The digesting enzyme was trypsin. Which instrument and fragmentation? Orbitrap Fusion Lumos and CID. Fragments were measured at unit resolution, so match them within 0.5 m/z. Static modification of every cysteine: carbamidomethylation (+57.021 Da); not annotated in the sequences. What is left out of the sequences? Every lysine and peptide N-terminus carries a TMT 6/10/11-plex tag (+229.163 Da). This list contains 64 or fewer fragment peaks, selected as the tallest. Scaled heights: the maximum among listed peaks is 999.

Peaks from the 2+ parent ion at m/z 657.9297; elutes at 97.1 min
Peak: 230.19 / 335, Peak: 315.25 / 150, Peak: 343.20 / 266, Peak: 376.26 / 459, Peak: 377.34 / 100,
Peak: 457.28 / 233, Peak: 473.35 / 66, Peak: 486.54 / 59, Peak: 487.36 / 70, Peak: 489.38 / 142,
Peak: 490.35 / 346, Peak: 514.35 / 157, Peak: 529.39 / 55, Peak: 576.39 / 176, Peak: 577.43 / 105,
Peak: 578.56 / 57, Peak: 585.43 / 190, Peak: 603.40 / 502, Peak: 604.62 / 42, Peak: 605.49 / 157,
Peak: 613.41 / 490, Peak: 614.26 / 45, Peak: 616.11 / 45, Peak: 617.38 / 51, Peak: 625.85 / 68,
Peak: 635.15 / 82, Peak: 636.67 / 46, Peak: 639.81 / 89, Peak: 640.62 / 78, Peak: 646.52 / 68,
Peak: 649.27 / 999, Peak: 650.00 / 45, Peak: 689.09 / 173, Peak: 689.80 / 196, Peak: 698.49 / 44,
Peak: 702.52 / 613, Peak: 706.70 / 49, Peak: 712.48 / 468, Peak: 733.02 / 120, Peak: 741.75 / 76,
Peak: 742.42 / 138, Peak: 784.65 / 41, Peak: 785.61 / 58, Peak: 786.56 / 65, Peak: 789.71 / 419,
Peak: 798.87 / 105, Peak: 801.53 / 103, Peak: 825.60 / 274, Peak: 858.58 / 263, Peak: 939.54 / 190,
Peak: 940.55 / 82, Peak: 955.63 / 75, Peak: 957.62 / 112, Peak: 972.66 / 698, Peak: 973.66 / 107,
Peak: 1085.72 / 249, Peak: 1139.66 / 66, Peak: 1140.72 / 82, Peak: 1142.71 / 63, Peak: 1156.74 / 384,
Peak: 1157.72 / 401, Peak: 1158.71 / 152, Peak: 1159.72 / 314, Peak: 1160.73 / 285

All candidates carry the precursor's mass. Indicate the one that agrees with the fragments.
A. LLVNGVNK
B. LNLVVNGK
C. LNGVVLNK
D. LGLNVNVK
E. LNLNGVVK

C fits best. Series b and y, matched ions: 8 for A, 8 for B, 15 for C, 5 for D and 8 for E.

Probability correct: 99%
Ions assigned:
  376.26 y1
  490.35 y2
  603.40 y3
  702.52 y4
  801.53 y5
  858.58 y6
  972.66 y7
  343.20 b1
  457.28 b2
  514.35 b3
  613.41 b4
  712.48 b5
  825.60 b6
  939.54 b7
  473.35 y2-NH3
  784.65 y5-NH3
  955.63 y7-NH3
  315.25 a1
  585.43 y3-H2O or a4
  649.27 precursor-H2O(2+)
  377.34 y1 iso1
  614.26 b4 iso1
  940.55 b7 iso1
  973.66 y7 iso1